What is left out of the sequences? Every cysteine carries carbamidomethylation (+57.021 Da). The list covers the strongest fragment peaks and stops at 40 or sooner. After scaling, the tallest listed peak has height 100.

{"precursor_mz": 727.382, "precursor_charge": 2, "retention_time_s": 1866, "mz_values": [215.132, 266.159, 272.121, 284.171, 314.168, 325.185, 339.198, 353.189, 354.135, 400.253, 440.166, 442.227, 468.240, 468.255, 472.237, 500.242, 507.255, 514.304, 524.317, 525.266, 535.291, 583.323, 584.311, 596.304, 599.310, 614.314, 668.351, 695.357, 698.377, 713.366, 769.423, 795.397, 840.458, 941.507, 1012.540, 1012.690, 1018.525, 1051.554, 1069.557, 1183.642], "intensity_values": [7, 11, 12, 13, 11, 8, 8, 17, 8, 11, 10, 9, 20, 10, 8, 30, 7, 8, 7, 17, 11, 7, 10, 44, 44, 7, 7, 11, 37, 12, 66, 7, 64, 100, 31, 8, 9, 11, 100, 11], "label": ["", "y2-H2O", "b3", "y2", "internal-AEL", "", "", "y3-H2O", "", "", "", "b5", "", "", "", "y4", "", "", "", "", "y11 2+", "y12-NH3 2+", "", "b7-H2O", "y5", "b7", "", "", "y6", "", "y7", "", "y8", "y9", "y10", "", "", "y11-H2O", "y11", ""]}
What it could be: {"AAELGATAAVVESHK": "confident, 99%"}
Molecular formula: C62H104N18O22; Calculated mass: 1452.7573 Da; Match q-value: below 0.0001; Observed mass: 1452.749 Da; Stretches of unproven order: A1-E3, E12-S13, H14-K15

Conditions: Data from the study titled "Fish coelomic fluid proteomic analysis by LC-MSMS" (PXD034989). Digestion of the proteins employed trypsin. Tandem mass spectra were obtained on timsTOF Pro.